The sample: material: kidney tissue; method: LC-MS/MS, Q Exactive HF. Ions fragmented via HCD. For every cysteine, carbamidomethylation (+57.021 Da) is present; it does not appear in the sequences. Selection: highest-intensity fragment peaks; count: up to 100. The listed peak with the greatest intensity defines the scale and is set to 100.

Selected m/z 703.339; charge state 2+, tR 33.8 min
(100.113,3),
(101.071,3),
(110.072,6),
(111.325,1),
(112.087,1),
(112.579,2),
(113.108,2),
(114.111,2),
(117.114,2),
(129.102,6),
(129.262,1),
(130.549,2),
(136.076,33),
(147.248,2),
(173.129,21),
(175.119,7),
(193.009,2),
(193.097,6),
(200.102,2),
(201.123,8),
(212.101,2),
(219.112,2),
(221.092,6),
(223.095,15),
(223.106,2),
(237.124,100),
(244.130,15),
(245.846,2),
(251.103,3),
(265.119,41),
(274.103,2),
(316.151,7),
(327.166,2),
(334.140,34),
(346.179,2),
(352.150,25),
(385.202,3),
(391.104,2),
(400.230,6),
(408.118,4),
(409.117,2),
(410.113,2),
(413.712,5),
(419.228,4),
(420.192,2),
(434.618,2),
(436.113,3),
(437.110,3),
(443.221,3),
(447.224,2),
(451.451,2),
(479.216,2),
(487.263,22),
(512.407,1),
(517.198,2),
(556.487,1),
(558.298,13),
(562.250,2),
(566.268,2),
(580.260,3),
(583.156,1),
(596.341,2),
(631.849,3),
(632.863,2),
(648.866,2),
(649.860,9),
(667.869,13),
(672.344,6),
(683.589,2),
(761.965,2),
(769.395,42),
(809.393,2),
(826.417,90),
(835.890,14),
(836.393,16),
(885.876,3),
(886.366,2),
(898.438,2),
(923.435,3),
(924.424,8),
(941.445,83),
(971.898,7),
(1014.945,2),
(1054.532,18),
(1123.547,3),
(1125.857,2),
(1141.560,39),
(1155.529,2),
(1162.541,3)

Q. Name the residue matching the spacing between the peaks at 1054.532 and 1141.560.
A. Observed 87.028, residue mass 87.032, matched to serine (S).

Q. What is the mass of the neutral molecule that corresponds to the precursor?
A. Using (m/z − 1.00728) × 2, the mass is 1404.663 Da.

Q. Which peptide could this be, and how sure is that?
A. TYSIDGPNASRPQ [high, 99%]

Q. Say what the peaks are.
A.
- 101.071: immonium Q
- 112.087: immonium R-NH3
- 136.076: immonium Y
- 173.129: internal-SI-CO
- 201.123: internal-SI
- 212.101: internal-PN
- 223.106: internal-YS-CO
- 237.124: a(2)
- 244.130: y(2)
- 251.103: internal-YS
- 265.119: b(2)
- 316.151: internal-SID
- 334.140: b(3)-H2O
- 352.150: b(3)
- 385.202: y(7)²⁺
- 400.230: y(3)
- 413.712: y(8)²⁺
- 447.224: b(4)-H2O
- 479.216: internal-YSID
- 487.263: y(4)
- 558.298: y(5)
- 562.250: b(5)-H2O
- 580.260: b(5)
- 672.344: y(6)
- 769.395: y(7)
- 809.393: y(8)-NH3
- 826.417: y(8)
- 923.435: y(9)-H2O
- 924.424: y(9)-NH3
- 941.445: y(9)
- 1054.532: y(10)
- 1123.547: y(11)-H2O
- 1141.560: y(11)
- 1162.541: b(11)

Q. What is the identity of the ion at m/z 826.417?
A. m/z 826.417 is identified as y(8), representing the last 8 residues (GPNASRPQ), charge 1+.

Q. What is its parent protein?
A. Erbin (ERBIN, Q96RT1), residues 1131 to 1143.

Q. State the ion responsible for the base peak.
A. The signal at m/z 237.124 is annotated a(2): the first 2 residues (TY), charge 1+, minus CO.